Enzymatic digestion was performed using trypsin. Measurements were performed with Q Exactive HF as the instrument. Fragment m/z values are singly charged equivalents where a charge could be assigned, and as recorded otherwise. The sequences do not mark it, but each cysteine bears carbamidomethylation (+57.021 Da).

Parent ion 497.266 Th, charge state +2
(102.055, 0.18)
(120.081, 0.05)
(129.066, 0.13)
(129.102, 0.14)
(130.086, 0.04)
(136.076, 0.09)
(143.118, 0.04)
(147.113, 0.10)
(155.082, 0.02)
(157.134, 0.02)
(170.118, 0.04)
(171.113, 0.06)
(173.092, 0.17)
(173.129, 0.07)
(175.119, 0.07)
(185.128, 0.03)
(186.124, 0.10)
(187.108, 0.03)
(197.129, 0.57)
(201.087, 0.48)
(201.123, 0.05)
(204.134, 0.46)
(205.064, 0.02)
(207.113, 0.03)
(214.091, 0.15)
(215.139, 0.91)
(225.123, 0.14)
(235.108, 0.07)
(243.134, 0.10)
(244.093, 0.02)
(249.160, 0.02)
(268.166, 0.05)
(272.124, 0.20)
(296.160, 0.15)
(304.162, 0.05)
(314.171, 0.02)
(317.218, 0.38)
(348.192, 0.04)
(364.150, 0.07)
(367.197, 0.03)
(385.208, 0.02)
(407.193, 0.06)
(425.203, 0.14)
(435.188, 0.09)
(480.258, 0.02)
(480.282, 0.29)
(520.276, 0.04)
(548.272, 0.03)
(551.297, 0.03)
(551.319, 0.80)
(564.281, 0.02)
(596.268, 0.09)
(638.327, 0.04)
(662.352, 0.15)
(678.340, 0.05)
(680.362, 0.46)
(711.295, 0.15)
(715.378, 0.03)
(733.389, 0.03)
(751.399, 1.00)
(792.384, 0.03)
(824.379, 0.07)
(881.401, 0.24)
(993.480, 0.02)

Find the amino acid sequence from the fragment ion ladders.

With m/z 497.266 and charge 2+, the precursor has a neutral mass of 992.517 Da.

y ions read from the C-terminal end; the starting point is water plus a proton (19.018):
y1 147.113: +128.095 = K
y2 204.134: +57.021 = G
y3 317.218: +113.084 = L/I
y4 480.282: +163.064 = Y
y5 551.319: +71.037 = A
y6 680.362: +129.043 = E
y7 751.399: +71.037 = A
From the last y ion up to MH+: 242.13 = a gap, perhaps E + L/I, or K + N

b series, reading in from the N-terminus, initial value a proton (1.007):
b2 243.134: +242.127 = a gap, perhaps E + L/I, or K + N
b3 314.171: +71.037 = A

Putting the steps together: <242.127>AEAYLGK. This is not a full sequence. I and L are not distinguished.

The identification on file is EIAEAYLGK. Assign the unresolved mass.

EI accounts for the 242.127 gap (calc. 242.127).
The whole peptide comes to 992.518 Da, against 992.517 measured.

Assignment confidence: 99%
Peaks accounted for: y_7 (751.399), a_2 (215.139), y_5 (551.319), int AE (201.087), y_2 (204.134), y_6 (680.362), y_3 (317.218), y_4 (480.282), int AEA (272.124), a_1 (102.055), int AE-CO (173.092), b_3-H2O (296.160), y_6-H2O (662.352), b_2-H2O (225.123), b_4-H2O (425.203), y_1-H2O (129.102), y_1 (147.113), y_2-H2O (186.124), b_2 (243.134), immonium Y (136.076), int AEAY (435.188), int AY (235.108), int EAY (364.150), int LG (171.113), y_1-NH3 (130.086), int LG-CO (143.118), int AYL (348.192), y_7-H2O (733.389), int AY-CO (207.113), y_2-NH3 (187.108), y_7-H2O++ (367.197), int IA (185.128), b_3 (314.171), int IAEA (385.208), int IA-CO (157.134)